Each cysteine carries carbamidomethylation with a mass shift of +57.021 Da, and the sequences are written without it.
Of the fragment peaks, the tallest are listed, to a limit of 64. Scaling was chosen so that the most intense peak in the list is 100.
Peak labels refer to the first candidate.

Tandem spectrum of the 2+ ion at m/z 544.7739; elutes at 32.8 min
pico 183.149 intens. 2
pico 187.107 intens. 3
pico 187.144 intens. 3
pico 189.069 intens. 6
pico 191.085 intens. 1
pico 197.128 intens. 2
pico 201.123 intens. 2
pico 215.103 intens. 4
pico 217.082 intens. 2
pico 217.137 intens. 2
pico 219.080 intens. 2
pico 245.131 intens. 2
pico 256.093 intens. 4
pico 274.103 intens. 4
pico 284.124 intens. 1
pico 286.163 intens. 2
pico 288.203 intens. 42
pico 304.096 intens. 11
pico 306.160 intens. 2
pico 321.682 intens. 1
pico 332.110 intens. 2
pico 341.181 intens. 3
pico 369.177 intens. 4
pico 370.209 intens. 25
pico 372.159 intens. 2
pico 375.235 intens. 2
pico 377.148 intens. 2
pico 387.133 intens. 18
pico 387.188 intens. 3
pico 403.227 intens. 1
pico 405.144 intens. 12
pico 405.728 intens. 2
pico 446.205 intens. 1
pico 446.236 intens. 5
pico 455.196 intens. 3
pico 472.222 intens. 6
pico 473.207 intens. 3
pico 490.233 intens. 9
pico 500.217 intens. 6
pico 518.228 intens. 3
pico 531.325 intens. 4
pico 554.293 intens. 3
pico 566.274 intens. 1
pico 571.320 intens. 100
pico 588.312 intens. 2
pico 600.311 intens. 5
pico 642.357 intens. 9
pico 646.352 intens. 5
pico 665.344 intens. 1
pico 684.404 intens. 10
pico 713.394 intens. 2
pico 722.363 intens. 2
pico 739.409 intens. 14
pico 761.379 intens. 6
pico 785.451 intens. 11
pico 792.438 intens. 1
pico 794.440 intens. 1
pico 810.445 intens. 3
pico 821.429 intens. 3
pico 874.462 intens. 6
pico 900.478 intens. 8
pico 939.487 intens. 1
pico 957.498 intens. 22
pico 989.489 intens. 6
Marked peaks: [(288.203, "y2 +IR"), (403.227, "y3 +D"), (571.320, "y5 +PA"), (286.163, "y5++"), (684.404, "y6 +I"), (785.451, "y7 +T"), (900.478, "y8 +D"), (957.498, "y9 +G"), (189.069, "b2 +MG"), (304.096, "b3 +D"), (405.144, "b4 +T"), (518.228, "b5 +I"), (554.293, "y5-NH3"), (939.487, "y9-H2O"), (387.133, "b4-H2O"), (500.217, "b5-H2O"), (377.148, "a4"), (490.233, "a5"), (217.082, "internal DT"), (256.093, "internal GDT-H2O"), (274.103, "internal GDT"), (284.124, "internal PAD"), (387.188, "internal GDTI")]
Suggested sequence: MGDTIPADIR
How sure: 99%
PTMs: none | Elemental formula: C45H77N13O16S | Calculated monoisotopic mass: 1087.5332 Da | Bonds covered: 7 of 9 | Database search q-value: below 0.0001 | Source protein: P-type Na(+) transporter (CTHT_0049790, G0SBC9) | Residues: 166-175 | Organism: Chaetomium thermophilum | Precursor neutral mass: 1087.533 Da
Likely interfering peptide: VDLDDGVTVR, charge 2, m/z 544.78; its peaks: b2 215.103, y3 375.235, y5 531.325, y6 646.352, y7 761.379, y8 874.462, y9 989.489

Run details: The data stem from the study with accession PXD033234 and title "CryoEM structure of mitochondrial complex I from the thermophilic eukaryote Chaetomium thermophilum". The sample material stems from Thermochaetoides thermophila. Conditions of this sample: material: purified mitochondrial complex I. Enzyme used for proteolysis: trypsin. Spectra from Orbitrap Fusion Lumos, fragmentation method HCD.